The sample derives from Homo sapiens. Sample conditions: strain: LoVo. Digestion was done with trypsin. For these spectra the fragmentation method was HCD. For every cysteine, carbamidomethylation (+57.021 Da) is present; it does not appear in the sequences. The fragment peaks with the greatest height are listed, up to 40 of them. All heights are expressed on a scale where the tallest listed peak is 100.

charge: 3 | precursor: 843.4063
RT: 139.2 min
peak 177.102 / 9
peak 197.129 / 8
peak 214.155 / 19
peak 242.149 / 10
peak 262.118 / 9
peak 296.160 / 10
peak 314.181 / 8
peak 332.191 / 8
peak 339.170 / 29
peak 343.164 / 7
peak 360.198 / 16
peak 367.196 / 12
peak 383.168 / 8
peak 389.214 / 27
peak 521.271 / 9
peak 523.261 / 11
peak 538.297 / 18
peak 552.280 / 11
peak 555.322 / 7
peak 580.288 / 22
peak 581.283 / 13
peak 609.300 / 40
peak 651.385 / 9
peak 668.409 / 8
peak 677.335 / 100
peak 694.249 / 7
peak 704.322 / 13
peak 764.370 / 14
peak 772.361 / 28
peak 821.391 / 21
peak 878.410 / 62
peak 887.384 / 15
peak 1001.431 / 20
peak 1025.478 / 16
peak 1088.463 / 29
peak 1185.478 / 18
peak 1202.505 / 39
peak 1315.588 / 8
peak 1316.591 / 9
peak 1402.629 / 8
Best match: QIAAK[Carbamyl]IGGDAGTSLNSNDYGYGGQK, 0.75; else [Carbamyl]-QIAAKIGGDAGTSLNSNDYGYGGQK, 0.25
The peaks do not settle the modification site.
Protein: Far upstream element-binding protein 1 (FUBP1, Q96AE4) | Protein positions: 40-64 | Neutral mass: 2527.197 Da
Ions assigned (first sequence): 609.300 [y6], 1202.505 [y11], 1088.463 [y10], 772.361 [y7], 389.214 [y4], 1001.431 [y9], 214.155 [a2], 538.297 [b5-NH3], 1185.478 [y11-NH3], 887.384 [y8], 367.196 [b4-NH3], 552.280 [y5], 242.149 [b2], 296.160 [b3-NH3], 1316.591 [y12 13C], 651.385 [b6-NH3], 314.181 [y3-H2O], 1402.629 [y13], 332.191 [y3], 1315.588 [y12], 668.409 [b6], 555.322 [b5]